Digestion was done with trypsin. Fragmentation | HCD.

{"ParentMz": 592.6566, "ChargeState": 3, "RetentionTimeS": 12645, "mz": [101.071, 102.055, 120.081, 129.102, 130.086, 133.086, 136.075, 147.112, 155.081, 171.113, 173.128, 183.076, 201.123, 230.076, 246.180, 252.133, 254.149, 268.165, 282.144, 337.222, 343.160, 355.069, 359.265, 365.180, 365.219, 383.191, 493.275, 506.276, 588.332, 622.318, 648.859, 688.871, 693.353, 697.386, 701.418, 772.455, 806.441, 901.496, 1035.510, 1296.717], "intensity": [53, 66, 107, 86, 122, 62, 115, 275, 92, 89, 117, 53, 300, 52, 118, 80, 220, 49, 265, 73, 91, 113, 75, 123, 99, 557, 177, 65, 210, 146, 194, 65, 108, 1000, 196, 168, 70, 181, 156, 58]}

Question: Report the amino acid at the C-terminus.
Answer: K, lysine.

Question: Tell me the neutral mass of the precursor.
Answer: 1774.948 Da, from (m/z − 1.00728) × 3.

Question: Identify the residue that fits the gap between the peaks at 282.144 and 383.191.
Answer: Peak-to-peak difference 101.047; matches threonine (T), residue mass 101.048.

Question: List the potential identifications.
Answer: (-17.03)-QAVTPPGLQEAINDLVK
Certainty: high, 99%

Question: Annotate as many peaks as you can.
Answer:
m/z 147.112: y1
m/z 246.180: y2
m/z 359.265: y3
m/z 588.332: y5
m/z 701.418: y6
m/z 772.455: y7
m/z 901.496: y8
m/z 1296.717: y12
m/z 648.859: y12++
m/z 697.386: y13++
m/z 183.076: b2
m/z 282.144: b3
m/z 383.191: b4
m/z 129.102: y1-H2O
m/z 130.086: y1-NH3
m/z 506.276: y9-H2O++
m/z 688.871: y13-NH3++
m/z 365.180: b4-H2O
m/z 155.081: a2
m/z 254.149: a3
m/z 171.113: AV internal
m/z 173.128: VT-CO internal
m/z 201.123: VT internal
m/z 230.076: ND internal
m/z 252.133: PPG internal
m/z 268.165: PGL internal
m/z 343.160: IND internal
m/z 365.219: PPGL internal
m/z 493.275: PPGLQ internal
m/z 622.318: PPGLQE internal
m/z 101.071: Q immonium
m/z 102.055: E immonium

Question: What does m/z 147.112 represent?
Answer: Peak m/z 147.112 -> y1: the last residue (K), charge 1+.

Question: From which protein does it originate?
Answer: Phosphoacetylglucosamine mutase (PGM3, O95394), residues 470 to 486.